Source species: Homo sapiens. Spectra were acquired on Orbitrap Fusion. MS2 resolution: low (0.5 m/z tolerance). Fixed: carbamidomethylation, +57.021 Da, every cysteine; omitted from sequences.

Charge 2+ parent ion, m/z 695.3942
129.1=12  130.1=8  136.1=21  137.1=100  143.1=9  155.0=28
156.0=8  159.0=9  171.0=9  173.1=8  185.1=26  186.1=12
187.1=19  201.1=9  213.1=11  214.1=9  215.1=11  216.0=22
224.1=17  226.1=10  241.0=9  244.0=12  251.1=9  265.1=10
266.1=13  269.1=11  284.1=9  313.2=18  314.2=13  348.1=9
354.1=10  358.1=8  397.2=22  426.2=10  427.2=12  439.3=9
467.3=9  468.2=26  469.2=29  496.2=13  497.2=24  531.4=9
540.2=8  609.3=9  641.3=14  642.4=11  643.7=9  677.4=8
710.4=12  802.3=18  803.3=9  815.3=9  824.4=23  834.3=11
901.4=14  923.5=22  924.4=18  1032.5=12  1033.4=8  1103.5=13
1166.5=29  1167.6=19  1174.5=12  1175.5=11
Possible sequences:
- SK[+8.0142]GWVNTLVGGQK[+8.0142]: secure, 99%
Modified residues: a heavy SILAC label on K2 and a heavy SILAC label on K13; Formula: C49[13C]12H100N14[15N]4O18; Calculated mass: 1388.7747 Da; Share of listed intensity explained: 37%; Taxon: Homo sapiens; Observed mass: 1388.774 Da
Assignments: 137.1: y1-H2O, 155.0: y1, 159.0: imm. W, 224.1: b2, 265.1: y2-H2O, 266.1: y2-NH3, 397.2: y4, 467.3: b4, 496.2: y5, 609.3: y6, 710.4: y7, 824.4: y8, 923.5: y9, 1032.5: b10-H2O, 1033.4: b10-H2O+i, 1166.5: y11, 1167.6: y11+i